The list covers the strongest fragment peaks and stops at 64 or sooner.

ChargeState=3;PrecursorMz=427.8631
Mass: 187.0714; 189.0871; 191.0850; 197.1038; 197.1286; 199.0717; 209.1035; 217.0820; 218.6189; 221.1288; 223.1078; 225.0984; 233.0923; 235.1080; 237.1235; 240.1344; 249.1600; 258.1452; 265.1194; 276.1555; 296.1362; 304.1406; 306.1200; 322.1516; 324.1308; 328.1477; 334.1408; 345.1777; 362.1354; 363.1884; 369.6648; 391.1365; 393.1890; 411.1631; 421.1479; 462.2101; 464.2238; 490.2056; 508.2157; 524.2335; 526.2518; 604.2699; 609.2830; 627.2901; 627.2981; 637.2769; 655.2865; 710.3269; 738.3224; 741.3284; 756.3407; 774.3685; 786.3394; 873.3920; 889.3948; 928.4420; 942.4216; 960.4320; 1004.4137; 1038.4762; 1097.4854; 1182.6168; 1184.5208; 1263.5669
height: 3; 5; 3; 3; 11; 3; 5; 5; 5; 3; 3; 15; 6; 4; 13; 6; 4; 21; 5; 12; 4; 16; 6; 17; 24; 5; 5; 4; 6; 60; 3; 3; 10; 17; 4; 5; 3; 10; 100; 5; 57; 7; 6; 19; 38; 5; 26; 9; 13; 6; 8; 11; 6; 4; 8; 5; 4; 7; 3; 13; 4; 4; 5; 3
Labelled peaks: {"y2 +EK": 276.1555, "y3 +S": 363.1884, "y4 +Y": 526.2518, "y5 +T": 627.2981, "y6 +F": 774.3685, "y7 +D": 889.3948, "y8 +A": 960.4320, "y9 +H": 1097.4854, "y10 +S": 1184.5208, "b3 +PSH": 322.1516, "b4 +A": 393.1890, "b5 +D": 508.2157, "b6 +F": 655.2865, "b6^2+": 328.1477, "y2-H2O": 258.1452, "y3-H2O": 345.1777, "y5-H2O": 609.2830, "y8-H2O": 942.4216, "b3-H2O": 304.1406, "b5-H2O": 490.2056, "b6-H2O": 637.2769, "b7-H2O": 738.3224, "b7-H2O^2+": 369.6648, "a6": 627.2901, "int(AD)": 187.0714, "int(SE-CO)": 189.0871, "int(SH-CO)": 197.1038, "int(SE-H2O)": 199.0717, "int(HA)": 209.1035, "int(SE)": 217.0820, "int(SH)": 225.0984, "int(TY-CO)": 237.1235, "int(TY)": 265.1194, "int(SHA)": 296.1362, "int(HAD)": 324.1308, "int(ADF)": 334.1408, "int(SHAD)": 411.1631}
Match: PSHADFTYSEK
Conf.: very high
Modified residues: none | Chemical formula: C57H80N14O20 | Monoisotopic mass: 1280.5673 Da | Error: +0.1 ppm | Matched intensity: 80% | Bonds covered: 9 of 10 | Protein's organism: Saccharomyces cerevisiae

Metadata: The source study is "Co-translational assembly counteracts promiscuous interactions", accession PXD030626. The analysed material came from Saccharomyces cerevisiae. Digestion was done with trypsin. Acquired on Orbitrap Fusion Lumos. Processing: isotope clusters collapsed and converted to charge 1; other peaks left as measured.